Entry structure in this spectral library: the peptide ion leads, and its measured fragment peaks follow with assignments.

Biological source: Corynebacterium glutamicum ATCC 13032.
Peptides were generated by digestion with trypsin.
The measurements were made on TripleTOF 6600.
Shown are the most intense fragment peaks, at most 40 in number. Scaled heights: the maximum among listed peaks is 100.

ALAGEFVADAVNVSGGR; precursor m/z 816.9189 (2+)
759.4066[100%] b8,
945.4691[99%] b10,
1044.5408[50%] b11,
185.1295[48%] b2,
1191.6128[44%] y12,
258.1110[40%] AGE internal,
157.1334[40%] a2,
874.4426[36%] b9,
589.3024[33%] b6,
376.1996[28%] y4,
120.0815[19%] imm(F),
334.1425[19%] GEF internal,
688.3776[18%] b7,
572.2805[16%] y6-NH3,
1448.7412[16%] y15,
158.1089[16%],
187.0706[15%] GE internal,
259.1602[15%],
277.1179[15%] EF internal,
359.1695[15%] y4-NH3,
286.1353[14%],
129.0690[14%],
329.1642[13%],
476.2303[13%],
175.1187[12%] y1,
219.1411[12%],
242.1542[12%],
1377.6542[12%] y14,
285.1592[12%] AVN internal,
312.1604[12%],
360.1673[11%],
197.1234[11%],
214.1228[11%],
301.1519[11%] NVS internal,
340.1690[11%],
241.1505[10%],
405.1801[10%] AGEF internal,
1320.6589[10%] y13,
249.1238[10%] EF-CO internal,
358.1992[10%]
Certainty: 99%

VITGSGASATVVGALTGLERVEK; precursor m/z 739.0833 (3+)
185.1667[100%] a2,
1172.6783[74%] y11,
1271.7478[71%] y12,
1044.5826[56%],
830.4733[34%] y7,
1370.7979[28%] y13,
931.5178[28%] y8,
1115.6309[25%] y10,
213.1615[25%] b2,
531.3234[23%] y4,
285.1233[19%],
356.1636[19%],
242.1154[18%],
1471.8470[18%] y14,
514.2505[16%],
1629.9214[16%] y16,
374.1656[15%],
497.2648[14%] b6-H2O,
1143.6434[14%],
159.0815[14%],
773.4583[13%] y6,
129.0951[12%],
1542.8981[12%] y15,
386.2278[12%],
112.0758[12%],
382.2180[12%],
914.4933[11%] y8-NH3,
120.0797[11%],
330.7160[11%],
470.2556[11%],
615.2769[11%],
798.4539[11%],
702.4008[11%],
230.1254[11%],
216.1164[10%],
540.2759[10%],
1254.6957[10%] y12-NH3,
131.0918[9%],
164.1100[9%],
173.1149[9%]
Certainty: 99%

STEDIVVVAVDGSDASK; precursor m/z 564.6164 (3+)
1127.5247[100%],
171.1142[75%],
433.1588[70%] b4,
147.1129[62%] y1,
679.2837[59%] y7,
199.1289[56%],
305.1816[53%] y3,
143.1077[50%],
778.3605[49%] y8,
242.0804[47%] DGS-H2O internal,
161.0931[44%] a2,
189.0910[44%],
234.1466[43%] y2,
357.1355[41%],
129.1035[40%] y1-H2O,
300.1182[40%] b3-H2O,
487.2191[39%],
116.0729[39%],
415.1495[38%] b4-H2O,
645.3148[37%] b6,
346.1294[37%],
245.0812[37%],
546.2491[37%] b5,
528.2471[35%],
420.1995[34%],
260.0905[31%] DGS internal,
532.2300[29%],
428.1730[28%],
510.2319[28%],
130.0871[28%] y1-NH3,
229.1194[28%],
328.1574[28%],
600.3057[28%],
159.0893[26%],
375.1180[25%] DGSD internal,
398.1265[25%],
661.2805[25%] y7-H2O,
457.2388[25%],
340.1685[22%],
484.2367[22%]
Certainty: 99%

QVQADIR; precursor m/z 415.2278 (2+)
288.2024[100%] y2,
396.8398[72%],
183.1119[51%],
136.0766[49%],
175.1190[49%] y1,
272.1725[36%],
182.1297[31%],
235.1446[23%],
378.8375[22%],
271.9116[19%],
158.0930[14%] y1-NH3,
229.8980[14%],
884.5313[13%],
338.8674[13%],
529.3083[12%],
129.1045[12%],
155.1015[12%],
227.8864[12%],
771.4485[11%],
130.0875[10%],
226.1200[10%],
210.1244[10%] b2-H2O,
403.2308[10%] y3,
602.3220[10%] y5,
200.1382[10%] a2,
116.0713[10%],
337.8728[10%],
211.1165[9%],
657.4081[9%],
138.0815[8%],
263.1414[8%],
271.1765[8%] y2-NH3,
115.0862[8%],
110.0721[8%],
319.8672[8%],
253.9010[8%],
360.8460[8%],
313.1794[7%],
156.1173[7%],
201.1266[7%]
Certainty: 98%